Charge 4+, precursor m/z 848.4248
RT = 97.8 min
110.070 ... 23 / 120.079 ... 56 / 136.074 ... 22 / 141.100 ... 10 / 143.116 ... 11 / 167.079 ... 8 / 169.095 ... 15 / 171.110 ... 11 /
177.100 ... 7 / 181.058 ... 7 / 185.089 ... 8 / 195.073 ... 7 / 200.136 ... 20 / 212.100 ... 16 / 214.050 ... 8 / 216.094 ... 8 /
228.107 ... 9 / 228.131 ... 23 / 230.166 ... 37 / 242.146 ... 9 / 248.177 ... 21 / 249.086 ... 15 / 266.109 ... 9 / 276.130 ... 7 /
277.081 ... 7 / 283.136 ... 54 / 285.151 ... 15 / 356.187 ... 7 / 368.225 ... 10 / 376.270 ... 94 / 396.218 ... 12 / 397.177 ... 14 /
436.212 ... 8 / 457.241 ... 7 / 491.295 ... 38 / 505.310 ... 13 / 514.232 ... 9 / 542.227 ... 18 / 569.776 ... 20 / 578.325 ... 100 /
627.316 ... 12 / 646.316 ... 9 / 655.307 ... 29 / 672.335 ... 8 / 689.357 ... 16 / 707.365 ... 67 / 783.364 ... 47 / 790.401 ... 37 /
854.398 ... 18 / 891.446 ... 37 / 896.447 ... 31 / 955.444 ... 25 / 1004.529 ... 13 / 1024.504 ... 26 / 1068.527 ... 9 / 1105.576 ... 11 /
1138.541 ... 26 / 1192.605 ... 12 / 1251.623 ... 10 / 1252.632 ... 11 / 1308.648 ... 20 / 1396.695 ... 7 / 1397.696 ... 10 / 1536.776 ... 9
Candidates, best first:
* FQEHLQLQNLGINPANIGFSTLTM(+15.99)ESDK(+229.16) (firm)
Mods: oxidation on M24 and a TMT 6/10/11-plex tag on K28 | Formula: C146[13C]4H237N38[15N]O48S | Calculated mass: 3389.7128 Da | Precursor mass error: -12.6 ppm | Explained intensity: 87% | Bonds covered: 16 of 27
Assigned peaks:
110.070 ... 23 = imm H / 120.079 ... 56 = imm F / 136.074 ... 22 = n/a / 141.100 ... 10 = int(PA-CO) / 143.116 ... 11 = int(LG-CO) / 167.079 ... 8 = n/a / 169.095 ... 15 = int(PA) / 171.110 ... 11 = int(LG) /
177.100 ... 7 = n/a / 181.058 ... 7 = n/a / 185.089 ... 8 = n/a / 195.073 ... 7 = n/a / 200.136 ... 20 = int(NL-CO) / 212.100 ... 16 = int(NP) / 214.050 ... 8 = n/a / 216.094 ... 8 = n/a /
228.107 ... 9 = n/a / 228.131 ... 23 = int(NL) / 230.166 ... 37 = cleaved tag / 242.146 ... 9 = int(LQ) / 248.177 ... 21 = n/a / 249.086 ... 15 = int(TM(+15.99)) / 266.109 ... 9 = n/a / 276.130 ... 7 = b2 /
277.081 ... 7 = int(M(+15.99)E) / 283.136 ... 54 = int(NPA) / 285.151 ... 15 = int(NLG) / 356.187 ... 7 = int(LQN) / 368.225 ... 10 = n/a / 376.270 ... 94 = y1 / 396.218 ... 12 = int(INPA) / 397.177 ... 14 = int(NPAN) /
436.212 ... 8 = n/a / 457.241 ... 7 = n/a / 491.295 ... 38 = y2 / 505.310 ... 13 = n/a / 514.232 ... 9 = a4 / 542.227 ... 18 = b4 / 569.776 ... 20 = b9++ / 578.325 ... 100 = y3 /
627.316 ... 12 = a5 / 646.316 ... 9 = b11-NH3++ / 655.307 ... 29 = b5 / 672.335 ... 8 = n/a / 689.357 ... 16 = y4-H2O / 707.365 ... 67 = y4 / 783.364 ... 47 = b6 / 790.401 ... 37 = y5-CH4SO /
854.398 ... 18 = y5 / 891.446 ... 37 = y6-CH4SO / 896.447 ... 31 = b7 / 955.444 ... 25 = y6 / 1004.529 ... 13 = y7-CH4SO / 1024.504 ... 26 = b8 / 1068.527 ... 9 = y7 / 1105.576 ... 11 = y8-CH4SO /
1138.541 ... 26 = b9 / 1192.605 ... 12 = y9-CH4SO / 1251.623 ... 10 = b10 / 1252.632 ... 11 = b10 13C / 1308.648 ... 20 = b11 / 1396.695 ... 7 = y11-CH4SO / 1397.696 ... 10 = y11-CH4SO 13C / 1536.776 ... 9 = n/a

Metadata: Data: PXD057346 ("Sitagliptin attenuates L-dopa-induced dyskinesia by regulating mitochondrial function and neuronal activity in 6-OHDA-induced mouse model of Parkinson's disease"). Species: Mus musculus. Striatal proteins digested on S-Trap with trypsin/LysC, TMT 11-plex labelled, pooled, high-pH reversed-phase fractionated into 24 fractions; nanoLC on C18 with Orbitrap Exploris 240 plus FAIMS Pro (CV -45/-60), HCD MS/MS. Recorded for this sample: run type: fraction series; material: striatum; mixed conditions: vehicle + L-dopa and sitagliptin + L-dopa; fraction: fraction 09. The digest was prepared with trypsin. Instrument and fragmentation method: Orbitrap Exploris 240, HCD.